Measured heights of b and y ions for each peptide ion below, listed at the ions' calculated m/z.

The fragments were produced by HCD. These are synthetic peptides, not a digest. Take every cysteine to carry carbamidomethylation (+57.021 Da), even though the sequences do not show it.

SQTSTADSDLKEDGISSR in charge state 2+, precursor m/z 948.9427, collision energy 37
1681.787  10 "y16",
1580.740  13 "y15",
1493.708  15 "y14",
1392.660  28 "y13",
1321.623  34 "y12",
1206.596  43 "y11",
1119.564  18 "y10",
1004.537  42 "y9",
891.453  30 "y8",
763.358  35 "y7",
747.358  8 "y14++",
634.315  34 "y6",
603.802  6 "y11++",
519.289  100 "y5",
349.183  19 "y3",
317.146  24 "b3",
216.098  74 "b2",
175.119  14 "y1"

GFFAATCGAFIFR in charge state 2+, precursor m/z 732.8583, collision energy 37
1260.619  16 "y11",
1113.551  62 "y10",
1042.514  99 "y9",
971.477  100 "y8",
870.429  68 "y7",
710.398  54 "y6",
653.377  13 "y5",
582.340  19 "y4",
435.271  11 "y3",
423.203  10 "b4",
352.166  52 "b3",
322.187  24 "y2",
205.097  44 "b2",
175.119  34 "y1"

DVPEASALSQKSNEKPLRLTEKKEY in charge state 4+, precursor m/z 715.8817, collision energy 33
1276.726  11 "y10",
1275.698  5 "b23++",
1275.182  4 "y22++",
1211.651  12 "b22++",
1210.661  12 "y21++",
1175.142  7 "y20++",
1131.626  9 "y19++",
1096.108  12 "y18++",
1039.566  23 "y17++",
996.050  7 "y16++",
932.020  20 "y15++",
882.808  62 "y23+++",
867.973  45 "y14++",
850.801  86 "b23+++",
850.457  41 "y22+++",
824.457  11 "y13++",
808.103  100 "b22+++",
807.443  95 "y21+++",
783.764  38 "y20+++",
767.435  5 "y12++",
754.753  14 "y19+++",
731.074  18 "y18+++",
702.914  27 "y11++",
693.380  16 "y17+++",
688.708  4 "b19+++",
664.369  4 "y16+++",
638.867  20 "y10++",
590.340  4 "y9++",
578.984  5 "y14+++",
567.314  20 "y4",
439.219  45 "y3",
311.124  12 "y2",
215.103  59 "b2",
182.081  25 "y1"

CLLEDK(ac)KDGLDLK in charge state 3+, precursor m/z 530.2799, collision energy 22
714.901  11 "y12++",
665.321  38 "b11++",
660.356  3 "y6",
658.359  100 "y11++",
631.276  9 "b5",
607.808  2 "b10++",
601.817  20 "y10++",
545.329  12 "y5",
537.295  8 "y9++",
479.782  29 "y8++",
394.729  1 "y7++",
387.206  10 "b3",
274.122  26 "b2",
260.197  36 "y2",
147.113  7 "y1"

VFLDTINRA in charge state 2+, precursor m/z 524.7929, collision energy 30
949.510  17 "y8",
803.430  32 "b7",
802.442  100 "y7",
689.358  61 "y6",
574.331  32 "y5",
475.255  5 "b4",
473.283  10 "y4",
401.725  2 "y7++",
360.199  8 "y3",
247.144  56 "b2",
246.156  2 "y2"

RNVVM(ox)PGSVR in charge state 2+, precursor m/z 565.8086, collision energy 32
974.509  25 "y9",
956.498  12 "b9",
616.324  38 "b5",
515.294  25 "y5",
469.288  25 "b4",
175.119  100 "y1"

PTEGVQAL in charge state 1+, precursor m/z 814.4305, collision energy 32
683.336  24 "b7",
612.299  36 "b6",
484.240  61 "b5",
385.172  100 "b4",
331.198  14 "y3",
328.150  38 "b3",
199.108  31 "b2",
132.102  11 "y1"

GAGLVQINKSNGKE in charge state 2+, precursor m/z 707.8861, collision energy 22
1139.617  8 "b12",
1116.601  26 "y10",
1082.595  13 "b11",
1017.532  55 "y9",
889.474  33 "y8",
881.520  11 "b9",
776.390  39 "y7",
753.425  6 "b8",
679.375  7 "y13++",
662.347  15 "y6",
643.857  39 "y12++",
639.382  22 "b7",
634.359  100 "b13++",
615.346  8 "y11++",
558.804  31 "y10++",
534.252  13 "y5",
526.298  10 "b6",
509.270  12 "y9++",
398.240  36 "b5",
333.177  6 "y3",
299.171  35 "b4",
276.155  13 "y2",
148.060  11 "y1"

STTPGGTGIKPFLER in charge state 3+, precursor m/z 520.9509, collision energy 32
1174.658  3 "y11",
1117.636  1 "y10",
1060.615  1 "y9",
959.567  5 "y8",
902.546  2 "y7",
789.462  10 "y6",
686.883  20 "y13++",
661.367  37 "y5",
636.359  100 "y12++",
587.833  29 "y11++",
564.314  4 "y4",
559.322  9 "y10++",
530.811  3 "y9++",
417.246  3 "y3",
395.235  2 "y6++",
331.187  13 "y5++",
189.087  7 "b2",
175.119  6 "y1"

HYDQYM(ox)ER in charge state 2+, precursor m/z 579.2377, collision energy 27
1020.409  85 "y7",
983.356  6 "b7",
857.346  100 "y6",
854.314  4 "b6",
742.319  26 "y5",
707.278  7 "b5",
614.260  6 "y4",
544.215  7 "b4",
510.708  5 "y7++",
451.197  4 "y3",
416.156  17 "b3",
304.162  3 "y2",
301.130  91 "b2",
175.119  15 "y1"

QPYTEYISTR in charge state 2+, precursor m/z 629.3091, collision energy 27
1129.552  3 "y9",
1032.500  53 "y8",
869.436  46 "y7",
768.389  60 "y6",
639.346  100 "y5",
565.280  8 "y9++",
516.753  7 "y8++",
476.283  47 "y4",
435.222  2 "y7++",
389.182  3 "b3",
363.199  59 "y3",
276.167  6 "y2",
226.119  1 "b2",
175.119  8 "y1"

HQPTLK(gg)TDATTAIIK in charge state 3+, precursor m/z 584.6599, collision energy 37
933.525  16 "y9",
832.477  13 "y8",
819.447  3 "b6",
717.451  12 "y7",
646.413  9 "y6",
577.309  15 "b5",
545.366  6 "y5",
518.265  1 "b8++",
464.225  8 "b4",
444.318  7 "y4",
410.227  1 "b6++",
373.281  9 "y3",
266.125  100 "b2",
260.197  19 "y2",
187.144  2 "y3++",
147.113  27 "y1"

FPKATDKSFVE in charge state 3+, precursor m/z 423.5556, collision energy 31
1024.531  2 "y9",
1022.531  2 "b9",
896.436  6 "y8",
875.462  8 "b8",
825.399  2 "y7",
788.430  9 "b7",
724.351  2 "y6",
660.335  9 "b6",
609.324  2 "y5",
561.295  14 "y10++",
545.308  3 "b5",
512.769  6 "y9++",
511.769  18 "b9++",
444.261  10 "b4",
438.235  24 "b8++",
394.719  5 "b7++",
373.223  6 "b3",
247.129  7 "y2",
245.128  7 "b2",
148.060  100 "y1"

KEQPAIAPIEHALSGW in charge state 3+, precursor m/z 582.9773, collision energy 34
1080.547  4 "y10",
1077.594  21 "b10",
1009.510  42 "y9",
948.551  5 "b9",
912.457  8 "y8",
799.373  10 "y7",
771.917  5 "b15++",
743.407  5 "b14++",
738.414  48 "b7",
699.891  11 "b13++",
670.331  13 "y6",
667.377  87 "b6",
643.349  46 "b12++",
607.830  56 "b11++",
554.293  88 "b5",
540.777  2 "y10++",
539.301  4 "b10++",
533.272  2 "y5",
505.259  28 "y9++",
483.256  8 "b4",
418.237  3 "b8++",
386.203  58 "b3",
369.711  3 "b7++",
349.151  18 "y3",
334.192  4 "b6++",
277.650  22 "b5++",
262.119  67 "y2",
258.145  6 "b2",
242.132  7 "b4++",
205.097  100 "y1"